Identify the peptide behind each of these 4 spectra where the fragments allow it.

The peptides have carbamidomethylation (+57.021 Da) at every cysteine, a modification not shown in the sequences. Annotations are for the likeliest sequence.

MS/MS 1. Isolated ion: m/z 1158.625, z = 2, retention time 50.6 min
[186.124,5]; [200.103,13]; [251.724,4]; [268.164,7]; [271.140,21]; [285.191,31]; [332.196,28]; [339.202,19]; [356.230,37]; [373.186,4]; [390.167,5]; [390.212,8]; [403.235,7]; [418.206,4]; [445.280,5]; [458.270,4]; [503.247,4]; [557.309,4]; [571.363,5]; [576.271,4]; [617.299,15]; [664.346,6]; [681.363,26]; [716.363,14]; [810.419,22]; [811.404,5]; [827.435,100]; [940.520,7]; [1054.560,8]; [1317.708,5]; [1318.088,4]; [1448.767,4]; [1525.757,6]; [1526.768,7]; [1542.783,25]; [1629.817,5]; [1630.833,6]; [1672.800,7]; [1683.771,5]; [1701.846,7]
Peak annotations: 332.196 y3, 617.299 y6, 827.435 y8, 940.520 y9, 1054.560 y10, 1542.783 y14, 1629.817 y15, 285.191 b2, 356.230 b3, 1525.757 y14-NH3, 268.164 b2-NH3, 339.202 b3-NH3, 186.124 GK internal, 390.167 PEY internal, 403.235 AFLA internal, 716.363 PEYVNL internal, 1526.768 y14-NH3 M+1, 1630.833 y15 M+1
Proposed peptide: (+43.01)-LKAFLASPEYVNLPINGNGKQ (confidence 0.90)
Modified residues: carbamylation on the N-terminus
Chemical formula: C105H166N28O31
Stretches of unproven order: L1-K2, F4-A6, P8-V11, P14-I15, N16-N18, G19-Q21

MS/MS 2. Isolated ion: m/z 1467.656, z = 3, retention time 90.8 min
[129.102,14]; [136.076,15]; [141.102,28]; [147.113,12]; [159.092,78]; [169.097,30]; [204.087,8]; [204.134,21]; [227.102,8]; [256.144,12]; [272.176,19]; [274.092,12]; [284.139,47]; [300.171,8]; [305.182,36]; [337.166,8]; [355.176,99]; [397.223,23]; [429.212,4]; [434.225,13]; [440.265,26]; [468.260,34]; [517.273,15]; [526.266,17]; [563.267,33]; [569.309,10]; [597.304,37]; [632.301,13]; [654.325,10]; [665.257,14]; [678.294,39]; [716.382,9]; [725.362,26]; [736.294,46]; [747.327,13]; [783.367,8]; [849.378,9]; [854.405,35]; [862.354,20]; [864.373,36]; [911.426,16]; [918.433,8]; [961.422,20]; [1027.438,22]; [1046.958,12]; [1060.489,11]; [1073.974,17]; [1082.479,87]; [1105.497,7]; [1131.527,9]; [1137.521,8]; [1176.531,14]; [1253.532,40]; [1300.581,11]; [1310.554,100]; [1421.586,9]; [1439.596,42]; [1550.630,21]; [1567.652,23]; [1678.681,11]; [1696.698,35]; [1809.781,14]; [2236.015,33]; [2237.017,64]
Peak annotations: 147.113 y1, 204.134 y2, 305.182 y3, 434.225 y4, 563.267 y5, 678.294 y6, 864.373 y7, 1027.438 y8, 1253.532 y10, 1310.554 y11, 1439.596 y12, 1567.652 y13, 1696.698 y14, 1809.781 y15, 1046.958 y17 2+, 1082.479 y18 2+, 129.102 y1-H2O, 1421.586 y12-H2O, 1550.630 y13-NH3, 1678.681 y14-H2O, 1073.974 y18-NH3 2+, 141.102 AP-CO internal, 169.097 AP internal, 227.102 EP internal, 256.144 PW-CO internal, 272.176 WI-CO internal, 284.139 PW internal, 300.171 WI internal, 355.176 APW internal, 397.223 PWI internal, 429.212 WIE internal, 468.260 APWI internal, 526.266 PWIE internal, 654.325 PWIEQ internal, 783.367 PWIEQE internal, 136.076 Imm-Y, 159.092 Imm-W
Proposed peptide: DTQFVRFDSDAASQRMEPRAPWIEQEGPEYWDEETGK (confidence 0.90)
Modified residues: none
Chemical formula: C192H278N52O66S
Stretches of unproven order: D1-R19, P21-W22, P28-E29

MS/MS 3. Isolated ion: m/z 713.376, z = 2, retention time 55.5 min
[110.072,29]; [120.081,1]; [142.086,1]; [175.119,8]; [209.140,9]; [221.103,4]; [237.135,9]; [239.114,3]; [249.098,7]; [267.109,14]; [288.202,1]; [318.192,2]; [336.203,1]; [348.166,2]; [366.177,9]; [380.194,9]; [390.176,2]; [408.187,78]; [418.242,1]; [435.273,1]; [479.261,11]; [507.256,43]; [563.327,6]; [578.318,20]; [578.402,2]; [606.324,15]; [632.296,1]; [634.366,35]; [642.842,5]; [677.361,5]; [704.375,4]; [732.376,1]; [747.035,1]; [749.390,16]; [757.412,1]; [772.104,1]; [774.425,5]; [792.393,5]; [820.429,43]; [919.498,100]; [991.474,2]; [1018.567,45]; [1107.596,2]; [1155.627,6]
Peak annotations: 175.119 y1, 288.202 y2, 435.273 y3, 563.327 y5, 634.366 y6, 749.390 y7, 820.429 y8, 919.498 y9, 1018.567 y10, 1155.627 y11, 578.318 y11 2+, 642.842 y12 2+, 142.086 b1, 408.187 b3, 507.256 b4, 606.324 b5, 677.361 b6, 792.393 b7, 991.474 b10, 418.242 y3-NH3, 390.176 b3-H2O, 380.194 a3, 479.261 a4, 704.375 precursor-H2O 2+, 209.140 HV-CO internal, 237.135 HV internal, 239.114 EH-CO internal, 249.098 EH-H2O internal, 267.109 EH internal, 336.203 HVV internal, 348.166 EHV-H2O internal, 366.177 EHV internal, 110.072 Imm-H, 120.081 Imm-F
Proposed peptide: (+42.01)-VEHVVADAGAFLR (confidence 0.99)
Modified residues: acetylation on the N-terminus
Chemical formula: C64H100N18O19
Stretches of unproven order: G9-A10

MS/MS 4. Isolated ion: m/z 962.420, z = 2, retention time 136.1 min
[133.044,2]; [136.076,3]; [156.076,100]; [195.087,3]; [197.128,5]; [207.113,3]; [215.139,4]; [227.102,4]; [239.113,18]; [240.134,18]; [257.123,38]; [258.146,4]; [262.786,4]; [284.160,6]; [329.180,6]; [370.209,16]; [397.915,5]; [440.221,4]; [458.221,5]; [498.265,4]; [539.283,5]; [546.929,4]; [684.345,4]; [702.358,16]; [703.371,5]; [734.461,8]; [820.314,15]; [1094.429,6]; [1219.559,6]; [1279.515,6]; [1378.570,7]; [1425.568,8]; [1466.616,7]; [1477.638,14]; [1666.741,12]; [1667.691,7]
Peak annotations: 156.076 y1, 257.123 y2, 370.209 y3, 498.265 y4, 702.358 y6, 1378.570 y11, 258.146 b2, 329.180 b3, 458.221 b4, 820.314 b7, 1425.568 b12, 1666.741 b14, 239.113 y2-H2O, 684.345 y6-H2O, 240.134 b2-H2O, 440.221 b4-H2O, 197.128 LT-H2O internal, 215.139 LT internal, 133.044 Imm-C(cam)
Proposed peptide: KEAESCDCLQGFQLTH isolated at M+1 (confidence 0.80); alternatively KEAESCDCLQ(+0.98)GFQLTH (confidence 0.05)

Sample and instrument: Source species: Homo sapiens. The spectra were recorded with HCD fragmentation.